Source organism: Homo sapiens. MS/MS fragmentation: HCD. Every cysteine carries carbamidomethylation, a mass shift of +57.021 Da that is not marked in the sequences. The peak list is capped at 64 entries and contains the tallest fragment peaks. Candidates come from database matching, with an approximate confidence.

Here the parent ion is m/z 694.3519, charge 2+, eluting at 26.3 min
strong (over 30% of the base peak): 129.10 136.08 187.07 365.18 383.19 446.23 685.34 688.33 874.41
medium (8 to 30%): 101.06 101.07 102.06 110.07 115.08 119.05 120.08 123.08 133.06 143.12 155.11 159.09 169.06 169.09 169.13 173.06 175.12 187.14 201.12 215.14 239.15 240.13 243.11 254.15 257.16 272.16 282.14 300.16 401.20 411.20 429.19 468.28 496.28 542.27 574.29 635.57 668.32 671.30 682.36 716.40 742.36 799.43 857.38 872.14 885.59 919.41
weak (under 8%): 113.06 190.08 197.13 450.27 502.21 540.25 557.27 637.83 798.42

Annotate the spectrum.
- Q immonium, 101.07
- a1, 102.06
- y1, 133.06
- W immonium, 159.09
- b2-18, 169.06
- y2-17, 173.06
- b2, 187.07
- internal-LT-28, 187.14
- y2, 190.08
- internal-LT-18, 197.13
- internal-LT, 215.14
- internal-NQ, 243.11
- internal-QK, 257.16
- a3, 272.16
- b3-18, 282.14
- b3, 300.16
- b4-18, 383.19
- b4, 401.20
- y7-17^2, 429.19
- y4, 446.23
- b5-18, 496.28
- internal-IWNQ, 542.27
- y5-17, 557.27
- y5, 574.29
- y6-17, 671.30
- b6-18, 682.36
- prec-18^2, 685.34
- y6, 688.33
- y7-17, 857.38
- y7, 874.41

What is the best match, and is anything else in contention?
EGLTIWNQKQGN
Certainty: 99%
Competing matches: none close

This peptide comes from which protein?
A-kinase anchor protein 4 (AKAP4, Q5JQC9), residues 503 to 514.

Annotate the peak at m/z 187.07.
What appears at m/z 187.07 is b2, namely the first 2 residues (EG), charge 1+.

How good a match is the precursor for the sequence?
With a calculated m/z of 694.3519, the error comes to +0.1 ppm.